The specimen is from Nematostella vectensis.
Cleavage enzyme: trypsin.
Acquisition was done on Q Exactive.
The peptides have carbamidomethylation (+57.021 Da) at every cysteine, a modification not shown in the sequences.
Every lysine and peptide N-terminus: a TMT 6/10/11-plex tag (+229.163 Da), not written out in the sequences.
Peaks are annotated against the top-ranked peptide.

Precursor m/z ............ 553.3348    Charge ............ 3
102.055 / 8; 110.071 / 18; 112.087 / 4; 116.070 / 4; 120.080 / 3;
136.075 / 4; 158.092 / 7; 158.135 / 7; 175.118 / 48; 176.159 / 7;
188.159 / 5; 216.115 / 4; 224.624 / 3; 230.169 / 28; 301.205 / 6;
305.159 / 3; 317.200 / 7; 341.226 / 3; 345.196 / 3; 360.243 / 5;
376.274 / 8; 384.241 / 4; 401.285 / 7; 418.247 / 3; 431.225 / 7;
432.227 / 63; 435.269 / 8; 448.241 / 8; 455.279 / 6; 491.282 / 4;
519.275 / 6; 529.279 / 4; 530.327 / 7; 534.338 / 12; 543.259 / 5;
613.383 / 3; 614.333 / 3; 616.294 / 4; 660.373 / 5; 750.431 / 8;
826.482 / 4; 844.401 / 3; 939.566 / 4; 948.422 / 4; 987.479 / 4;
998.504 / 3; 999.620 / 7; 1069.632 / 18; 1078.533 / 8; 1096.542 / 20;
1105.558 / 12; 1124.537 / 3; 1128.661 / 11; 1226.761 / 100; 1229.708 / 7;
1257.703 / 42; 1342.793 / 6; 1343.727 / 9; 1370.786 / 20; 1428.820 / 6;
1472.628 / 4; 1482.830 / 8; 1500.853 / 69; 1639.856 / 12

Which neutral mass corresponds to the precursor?
1656.983 Da, found by subtracting 1.00728 from the m/z and multiplying the difference by 3.

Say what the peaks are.
E immonium	102.055
R-NH3 immonium	112.087
y1-NH3	158.092
y1	175.118
intact tag	230.169
b1	317.200
y3	401.285
b2	432.227
b3	529.279
y4	530.327
internal PLKEE	826.482
internal PLKEEI	939.566
b5	999.620
b6	1128.661
y8	1226.761
a7	1229.708
b7	1257.703
a8	1342.793
b8	1370.786

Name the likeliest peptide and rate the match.
1. SDPLKEEIIR - 99%

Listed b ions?
b1, b2, b3, b5, b6, b7 and b8.